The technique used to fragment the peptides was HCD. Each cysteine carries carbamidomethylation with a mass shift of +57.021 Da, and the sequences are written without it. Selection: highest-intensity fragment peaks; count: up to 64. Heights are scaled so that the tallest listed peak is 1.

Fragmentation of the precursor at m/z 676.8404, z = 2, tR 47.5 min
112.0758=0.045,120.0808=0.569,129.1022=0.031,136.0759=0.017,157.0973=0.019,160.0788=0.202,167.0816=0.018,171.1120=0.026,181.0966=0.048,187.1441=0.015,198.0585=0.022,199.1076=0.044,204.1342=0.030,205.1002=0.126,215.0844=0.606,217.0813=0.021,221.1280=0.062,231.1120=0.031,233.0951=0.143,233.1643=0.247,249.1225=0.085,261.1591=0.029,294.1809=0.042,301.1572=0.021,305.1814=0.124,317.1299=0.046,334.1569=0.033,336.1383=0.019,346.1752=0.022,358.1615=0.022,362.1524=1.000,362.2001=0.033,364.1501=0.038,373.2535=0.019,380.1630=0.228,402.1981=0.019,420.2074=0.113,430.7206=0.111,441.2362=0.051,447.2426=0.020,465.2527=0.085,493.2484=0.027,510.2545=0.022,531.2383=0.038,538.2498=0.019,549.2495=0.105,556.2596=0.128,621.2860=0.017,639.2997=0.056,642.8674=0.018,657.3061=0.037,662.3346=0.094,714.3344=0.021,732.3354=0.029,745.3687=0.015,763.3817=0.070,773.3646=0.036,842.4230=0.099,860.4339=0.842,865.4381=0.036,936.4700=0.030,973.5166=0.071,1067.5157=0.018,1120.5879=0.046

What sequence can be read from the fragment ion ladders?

At charge 2+, a precursor m/z of 676.8404 gives a neutral mass of 1351.666 Da.

The y ions, taken from the C-terminus, build up from water plus a proton (19.018):
y2 204.1342: +185.1164 = possibly G + K
y3 305.1814: +101.0472 = T
y4 420.2074: +115.0260 = D
y5 549.2495: +129.0421 = E
y6 662.3346: +113.0851 = L/I
y7 763.3817: +101.0471 = T
y8 860.4339: +97.0522 = P
y9 973.5166: +113.0827 = L/I
y10 1120.5879: +147.0713 = F
Remainder from the last y ion to MH+: 232.09 = possibly M + T

b series, N-terminal residue first, counted from a proton (1.007):
b2 233.0951: +232.0878 = possibly M + T
b3 380.1630: +147.0679 = F
b4 493.2484: +113.0854 = L/I

Result: [232.0878 Da]FLPTLEDT[185.1164 Da], incomplete where a mass is shown. L stands for leucine or isoleucine, which have the same mass.

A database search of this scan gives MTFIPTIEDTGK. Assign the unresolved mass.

The gap of 232.0878 is MT, calculated 232.088.
The gap of 185.1164 is GK, calculated 185.116.
Peptide mass: 1351.669 Da (calculated).

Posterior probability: 99%
Assigned peaks:
120.08,Imm-F
129.10,y(1)-H2O
171.11,PT-CO internal
181.10,PT-H2O internal
199.11,PT internal
204.13,y(2)
205.10,a(2)
215.08,b(2)-H2O
217.08,DT internal
221.13,TF-CO internal
231.11,TF-H2O internal
233.10,b(2)
233.16,FI-CO internal
249.12,TF internal
261.16,FI internal
305.18,y(3)
358.16,IED internal
362.15,b(3)-H2O
380.16,b(3)
402.20,y(4)-H2O
420.21,y(4)
430.72,y(8)++
441.24,PTIE internal
465.25,a(4)
493.25,b(4)
531.24,y(5)-H2O
549.25,y(5)
556.26,PTIED internal
657.31,PTIEDT internal
662.33,y(6)
745.37,y(7)-H2O
763.38,y(7)
842.42,y(8)-H2O
860.43,y(8)
973.52,y(9)
1120.59,y(10)